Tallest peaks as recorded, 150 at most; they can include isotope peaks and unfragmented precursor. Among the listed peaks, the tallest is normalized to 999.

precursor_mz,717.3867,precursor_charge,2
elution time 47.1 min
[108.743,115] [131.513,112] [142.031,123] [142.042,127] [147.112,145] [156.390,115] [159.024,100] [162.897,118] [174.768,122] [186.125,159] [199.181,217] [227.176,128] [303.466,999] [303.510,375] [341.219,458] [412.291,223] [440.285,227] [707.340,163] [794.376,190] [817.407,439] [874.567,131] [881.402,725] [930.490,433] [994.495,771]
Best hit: LLNVISSGENM[Oxidation]LK
Conf.: 99%
Runners-up: none
Formula: C61H108N16O21S | Theoretical neutral mass: 1432.7596 Da | Matched intensity: 61% | Cleavages seen: 7 of 12 | From protein: Spectrin alpha chain (alpha-Spec, P13395) | Protein positions: 843-855 | Taxon: Drosophila melanogaster | Measured neutral mass: 1432.759 Da | Residues whose order the peaks leave open: G8-L12
Interpreted peaks:
147.112 y_1
199.181 a_2
227.176 b_2
341.219 b_3
412.291 a_4
440.285 b_4
707.340 y_6
794.376 y_7
817.407 y_8-64
881.402 y_8
930.490 y_9-64
994.495 y_9

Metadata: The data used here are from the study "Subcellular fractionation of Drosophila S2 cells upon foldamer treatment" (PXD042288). Sample species: Drosophila melanogaster. The sample: material: cultured cells; medium: Schneider's Drosophila medium; time: 48 h. Cleaved with trypsin. How were the spectra acquired? On Q Exactive HF, using HCD.